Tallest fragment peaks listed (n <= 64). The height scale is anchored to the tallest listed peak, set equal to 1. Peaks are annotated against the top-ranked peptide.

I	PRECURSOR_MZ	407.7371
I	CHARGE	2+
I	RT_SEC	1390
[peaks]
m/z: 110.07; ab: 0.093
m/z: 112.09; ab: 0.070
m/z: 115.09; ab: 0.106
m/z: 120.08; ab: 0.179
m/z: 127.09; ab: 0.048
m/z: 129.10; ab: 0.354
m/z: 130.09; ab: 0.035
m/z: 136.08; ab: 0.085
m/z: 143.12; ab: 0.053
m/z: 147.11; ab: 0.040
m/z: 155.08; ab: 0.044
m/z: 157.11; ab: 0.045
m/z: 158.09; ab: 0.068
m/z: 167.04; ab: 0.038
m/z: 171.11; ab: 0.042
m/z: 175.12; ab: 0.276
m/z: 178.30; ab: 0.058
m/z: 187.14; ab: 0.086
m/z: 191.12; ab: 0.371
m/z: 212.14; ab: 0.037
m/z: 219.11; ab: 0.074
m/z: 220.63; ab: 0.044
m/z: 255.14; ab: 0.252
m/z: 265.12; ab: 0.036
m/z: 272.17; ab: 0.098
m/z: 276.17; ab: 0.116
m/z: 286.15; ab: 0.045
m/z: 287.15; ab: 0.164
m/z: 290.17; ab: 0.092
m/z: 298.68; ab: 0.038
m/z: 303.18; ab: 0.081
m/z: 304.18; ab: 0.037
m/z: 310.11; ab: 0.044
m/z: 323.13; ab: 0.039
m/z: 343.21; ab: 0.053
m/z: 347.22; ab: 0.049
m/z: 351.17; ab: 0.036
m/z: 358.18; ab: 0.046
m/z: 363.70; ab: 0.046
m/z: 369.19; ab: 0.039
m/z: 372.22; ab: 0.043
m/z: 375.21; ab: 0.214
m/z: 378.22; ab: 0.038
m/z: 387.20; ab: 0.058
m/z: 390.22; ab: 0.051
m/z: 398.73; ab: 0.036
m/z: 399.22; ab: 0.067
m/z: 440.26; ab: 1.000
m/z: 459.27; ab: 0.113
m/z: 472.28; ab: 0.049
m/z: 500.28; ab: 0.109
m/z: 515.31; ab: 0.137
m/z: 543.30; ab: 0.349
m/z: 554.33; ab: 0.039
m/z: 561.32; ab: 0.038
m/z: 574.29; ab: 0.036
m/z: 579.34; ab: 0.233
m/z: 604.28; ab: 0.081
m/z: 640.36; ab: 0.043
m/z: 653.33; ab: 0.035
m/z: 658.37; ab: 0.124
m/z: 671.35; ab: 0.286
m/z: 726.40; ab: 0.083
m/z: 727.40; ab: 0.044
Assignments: 175.12 is y1; 272.17 is y2; 343.21 is y3; 440.26 is y4; 220.63 is y4^2+; 298.68 is y5^2+; 372.22 is y6^2+; 219.11 is b2; 375.21 is b3; 543.30 is b5; 640.36 is b6; 157.11 is y1-H2O; 158.09 is y1-NH3; 255.14 is y2-NH3; 579.34 is y5-NH3; 290.17 is y5-NH3^2+; 726.40 is y6-NH3; 363.70 is y6-NH3^2+; 358.18 is b3-NH3; 191.12 is a2; 347.22 is a3; 515.31 is a5; 398.73 is precursor-H2O^2+; 399.22 is precursor-NH3^2+; 304.18 is int FR; 112.09 is R-NH3 immonium; 120.08 is F immonium
Putative peptide: AFRPAPR
Assignment confidence: high
PTMs: none
Molecular formula: C37H59N13O8
Precursor error: -1.6 ppm
Intensity explained: 59%
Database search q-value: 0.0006
Observed mass: 813.460 Da
Order taken from the database: none

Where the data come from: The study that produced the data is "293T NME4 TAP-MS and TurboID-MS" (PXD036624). The sample was prepared from Homo sapiens. Proteins were proteolysed with trypsin. Fragmentation: HCD; instrument: Q Exactive HF.